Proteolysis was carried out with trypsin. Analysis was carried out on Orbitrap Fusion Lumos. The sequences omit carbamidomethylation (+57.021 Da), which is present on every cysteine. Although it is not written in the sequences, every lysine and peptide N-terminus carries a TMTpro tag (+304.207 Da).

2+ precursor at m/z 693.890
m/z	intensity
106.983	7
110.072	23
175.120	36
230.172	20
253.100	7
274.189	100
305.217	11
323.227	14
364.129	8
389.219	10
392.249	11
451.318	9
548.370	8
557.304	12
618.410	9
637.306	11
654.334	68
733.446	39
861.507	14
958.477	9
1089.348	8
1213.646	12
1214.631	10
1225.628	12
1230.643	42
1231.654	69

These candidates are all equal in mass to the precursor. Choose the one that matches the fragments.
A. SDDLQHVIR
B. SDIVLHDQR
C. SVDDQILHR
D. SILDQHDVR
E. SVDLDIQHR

D

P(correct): 99%
Fragment matches: 175.120 [y1]; 274.189 [y2]; 389.219 [y3]; 654.334 [y5]; 392.249 [b1]; 733.446 [b4]; 861.507 [b5]; 557.304 [b7^2]; 637.306 [y5-NH3]; 110.072 [immonium H]; 305.217 [tag ion]